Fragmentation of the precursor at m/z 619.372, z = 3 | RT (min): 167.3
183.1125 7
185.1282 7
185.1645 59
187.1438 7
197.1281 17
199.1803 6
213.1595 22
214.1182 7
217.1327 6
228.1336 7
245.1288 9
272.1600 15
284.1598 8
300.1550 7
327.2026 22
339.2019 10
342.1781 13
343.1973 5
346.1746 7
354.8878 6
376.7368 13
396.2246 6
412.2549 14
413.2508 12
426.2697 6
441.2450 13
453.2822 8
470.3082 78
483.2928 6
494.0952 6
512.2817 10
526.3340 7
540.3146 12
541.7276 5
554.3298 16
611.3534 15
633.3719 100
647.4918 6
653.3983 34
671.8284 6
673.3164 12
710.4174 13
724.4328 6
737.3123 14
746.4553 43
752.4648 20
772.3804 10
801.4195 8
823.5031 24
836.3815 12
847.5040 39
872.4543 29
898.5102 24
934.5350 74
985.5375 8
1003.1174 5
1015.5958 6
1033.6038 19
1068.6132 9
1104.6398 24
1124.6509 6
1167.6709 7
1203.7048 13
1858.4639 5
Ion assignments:
- y4, 470.3082
- y5 +Y, 633.3719
- y6 +L, 746.4553
- y7 +T, 847.5040
- y8 +S, 934.5350
- y9 +V, 1033.6038
- y10 +A, 1104.6398
- y11 +V, 1203.7048
- b2 +IV, 213.1595
- b4 +GG, 327.2026
- b5 +V, 426.2697
- b6 +G, 483.2928
- b7 +A, 554.3298
- b8 +V, 653.3983
- b9 +V, 752.4648
- b10 +A, 823.5031
- y4-NH3, 453.2822
- y9-H2O, 1015.5958
- a2, 185.1645
- a7, 526.3340
- PV internal, 197.1281
- VGG internal, 214.1182
- VGA internal, 228.1336
Top hit: IVGGVGAVVAVSTLYPVVR, 99%
PTMs: none; Molecular formula: C86H146N22O23; Theoretical neutral mass: 1855.0931 Da; Matched intensity: 62%; Source protein: Cytochrome b6-f complex iron-sulfur subunit (petC, Q9F722); Position in protein: 52-70; Observed mass: 1855.094 Da; Stretches of unproven order: I1-V2, P16-R19

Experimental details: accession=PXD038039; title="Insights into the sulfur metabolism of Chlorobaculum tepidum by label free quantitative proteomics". The sample was obtained from Chlorobaculum tepidum TLS. Sample conditions: material: whole cell lysate; time: 40 hours post incubation. enzyme=trypsin. Fragmentation mode: HCD.